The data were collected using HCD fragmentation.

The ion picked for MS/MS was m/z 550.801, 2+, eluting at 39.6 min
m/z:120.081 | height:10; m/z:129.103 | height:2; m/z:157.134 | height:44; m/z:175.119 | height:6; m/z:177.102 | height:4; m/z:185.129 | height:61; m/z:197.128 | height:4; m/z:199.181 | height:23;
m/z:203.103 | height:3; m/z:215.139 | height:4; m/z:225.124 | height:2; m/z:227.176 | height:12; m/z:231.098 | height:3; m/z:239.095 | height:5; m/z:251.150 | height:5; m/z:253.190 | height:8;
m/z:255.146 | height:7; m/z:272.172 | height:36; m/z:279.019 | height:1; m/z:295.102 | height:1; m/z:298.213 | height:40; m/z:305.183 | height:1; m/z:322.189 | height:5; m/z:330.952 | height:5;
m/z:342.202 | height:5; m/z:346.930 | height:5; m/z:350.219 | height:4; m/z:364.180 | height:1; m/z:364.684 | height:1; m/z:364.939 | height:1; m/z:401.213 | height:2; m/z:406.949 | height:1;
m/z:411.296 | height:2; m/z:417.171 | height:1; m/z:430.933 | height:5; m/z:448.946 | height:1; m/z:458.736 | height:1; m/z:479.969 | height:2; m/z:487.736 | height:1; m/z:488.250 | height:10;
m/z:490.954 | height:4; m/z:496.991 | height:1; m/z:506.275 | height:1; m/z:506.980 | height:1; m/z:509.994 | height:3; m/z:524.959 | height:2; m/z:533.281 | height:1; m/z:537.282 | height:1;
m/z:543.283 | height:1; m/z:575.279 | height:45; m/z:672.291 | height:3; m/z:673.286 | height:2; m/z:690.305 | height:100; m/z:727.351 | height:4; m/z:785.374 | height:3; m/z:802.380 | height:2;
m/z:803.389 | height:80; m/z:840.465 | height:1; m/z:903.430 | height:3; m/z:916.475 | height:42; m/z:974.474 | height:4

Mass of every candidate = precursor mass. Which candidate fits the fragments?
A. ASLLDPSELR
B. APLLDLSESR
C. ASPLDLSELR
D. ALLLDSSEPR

D: ALLLDSSEPR. The matched b and y ions number 1 for A, 1 for B, 1 for C and 12 for D.

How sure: near certain
Fragment annotation: 690.305: y6; 803.389: y7; 185.129: b2; 575.279: y5; 157.134: a2; 916.475: y8; 298.213: b3; 272.172: y2; 199.181: internal LL-CO; 227.176: internal LL; 488.250: y4; 255.146: y2-NH3; 175.119: y1; 342.202: internal LLD; 785.374: y7-H2O; 672.291: y6-H2O; 673.286: y6-NH3; 411.296: b4; 401.213: y3; 506.275: y9-H2O++; 458.736: y8++